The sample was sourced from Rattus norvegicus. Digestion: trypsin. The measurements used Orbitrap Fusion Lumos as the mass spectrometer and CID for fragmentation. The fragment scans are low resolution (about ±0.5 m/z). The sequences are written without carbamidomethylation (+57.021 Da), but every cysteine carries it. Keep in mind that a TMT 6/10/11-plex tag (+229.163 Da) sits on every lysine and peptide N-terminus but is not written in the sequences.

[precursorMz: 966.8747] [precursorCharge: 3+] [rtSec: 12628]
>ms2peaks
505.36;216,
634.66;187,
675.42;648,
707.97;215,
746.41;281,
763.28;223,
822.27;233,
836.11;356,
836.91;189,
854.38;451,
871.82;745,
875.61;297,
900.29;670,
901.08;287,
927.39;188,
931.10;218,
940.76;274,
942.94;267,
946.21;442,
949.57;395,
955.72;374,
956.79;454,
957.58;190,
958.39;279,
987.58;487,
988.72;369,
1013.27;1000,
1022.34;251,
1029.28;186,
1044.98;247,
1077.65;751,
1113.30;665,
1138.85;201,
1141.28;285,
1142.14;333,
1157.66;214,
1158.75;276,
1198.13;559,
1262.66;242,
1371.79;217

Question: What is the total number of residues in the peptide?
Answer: 20 residues long.

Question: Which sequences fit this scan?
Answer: SSTKEEFQQFAGILQAGIEK
Assignment confidence: very high
Other contenders: -

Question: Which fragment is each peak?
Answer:
mz,ion
675.42,y_4
746.41,y_5
987.58,y_7
1157.66,y_9
634.66,b_7(2+)
836.11,b_10(2+)
871.82,b_11(2+)
900.29,b_12(2+)
956.79,b_13(2+)
1013.27,b_14(2+)
1141.28,b_17(2+)
1262.66,b_19(2+)
505.36,y_2 or b_3
1198.13,y_17(2+) or b_18(2+)
988.72,y_7 isotope

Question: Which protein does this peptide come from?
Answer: Quinone oxidoreductase (Cryz, Q6AYT0), residues 273 to 292.

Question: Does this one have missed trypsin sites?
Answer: 1 skipped, after K4.

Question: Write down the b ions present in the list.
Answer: b7, b10, b11, b12, b13, b14, b17 and b19.

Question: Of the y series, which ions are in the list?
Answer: y4, y5, y7 and y9.